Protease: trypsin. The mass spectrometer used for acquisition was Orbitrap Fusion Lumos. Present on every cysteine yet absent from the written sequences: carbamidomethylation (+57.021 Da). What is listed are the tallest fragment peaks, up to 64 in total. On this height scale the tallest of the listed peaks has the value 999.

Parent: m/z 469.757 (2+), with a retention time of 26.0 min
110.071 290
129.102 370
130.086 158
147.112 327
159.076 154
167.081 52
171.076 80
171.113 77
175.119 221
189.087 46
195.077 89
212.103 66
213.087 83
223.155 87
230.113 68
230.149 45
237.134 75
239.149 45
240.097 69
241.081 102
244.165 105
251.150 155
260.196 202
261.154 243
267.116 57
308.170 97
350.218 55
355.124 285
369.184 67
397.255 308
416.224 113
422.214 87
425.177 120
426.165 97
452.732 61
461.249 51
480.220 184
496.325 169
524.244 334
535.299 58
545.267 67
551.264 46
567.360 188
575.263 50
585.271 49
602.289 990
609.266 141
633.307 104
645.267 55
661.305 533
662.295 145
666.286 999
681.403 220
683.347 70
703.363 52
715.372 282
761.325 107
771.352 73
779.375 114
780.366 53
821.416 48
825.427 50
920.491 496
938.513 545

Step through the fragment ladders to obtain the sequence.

At charge 2+, a precursor m/z of 469.757 gives a neutral mass of 937.499 Da.

y series, reading in from the C-terminus, initial value water plus a proton (19.018):
y1 147.112: +128.094 = K
y2 260.196: +113.084 = L/I
y3 397.255: +137.059 = H
y4 496.325: +99.070 = V
y5 567.360: +71.035 = A
y6 681.403: +114.043 = N
What is left from the last y ion to MH+: 257.10 = maybe A + W, or E + Q; order not shown

Partial sequence: [257.10]NAVHLK. L stands for leucine or isoleucine, which have the same mass.

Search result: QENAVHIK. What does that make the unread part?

Gap 257.10 -> QE (257.101)
The peptide's calculated mass is 937.498 Da.

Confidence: almost certain, 99%
Ion assignments: imm H (110.07); y1-H2O (129.10); y1-NH3 (130.09); y1 (147.11); a2 (230.11); b2-H2O (240.10); b2-NH3 (241.08); y2 (260.20); internal AVH (308.17); internal VHI (350.22); b3-NH3 (355.12); y3 (397.26); internal NAVH (422.21); b4-H2O (425.18); b4-NH3 (426.17); y4 (496.33); b5-H2O (524.24); y5 (567.36); b6-H2O (661.31); y6 (681.40)
Apparently also in the isolation window: SAIGEGM[Oxidation]TR, 2+, precursor 469.22. Ions: b2 (159.08); y1 (175.12); y4 (480.22); y5 (609.27); y6 (666.29); y7 (779.38)